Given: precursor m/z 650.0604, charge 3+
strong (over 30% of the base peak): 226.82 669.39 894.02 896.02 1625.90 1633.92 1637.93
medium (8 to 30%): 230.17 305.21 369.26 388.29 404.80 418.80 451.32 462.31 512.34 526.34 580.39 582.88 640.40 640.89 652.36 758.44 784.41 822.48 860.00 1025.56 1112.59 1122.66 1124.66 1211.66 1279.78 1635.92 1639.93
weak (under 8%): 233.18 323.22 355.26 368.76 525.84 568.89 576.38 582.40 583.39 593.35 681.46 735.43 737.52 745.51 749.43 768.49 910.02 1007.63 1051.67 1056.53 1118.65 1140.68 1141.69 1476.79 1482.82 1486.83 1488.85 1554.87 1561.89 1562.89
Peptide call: (tmtpro)-K(tmtpro)VSQLDW(diox)K(tmtpro) (confidence 0.90)
Modifications: a TMTpro tag on the N-terminus, a TMTpro tag on K1, dioxidation on W7 and a TMTpro tag on K8; Molecular formula: C70[13C]21H149N15[15N]6O24; Precursor mass error: -0.9 ppm; Backbone bonds with an ion: 7 of 7; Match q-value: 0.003
Interpreted peaks: 305.21: cleaved tag, 369.26: b1++, 418.80: b2++, 451.32: y1, 462.31: b3++, 526.34: b4++, 582.88: b5++, 640.40: b6++, 652.36: y2-NH3, 669.39: y2, 737.52: b1, 749.43: b7++, 784.41: y3, 1025.56: y5, 1051.67: b4, 1112.59: y6, 1211.66: y7, 1279.78: b6

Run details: Digestion protease: trypsin. MS/MS acquired on Orbitrap Fusion Lumos.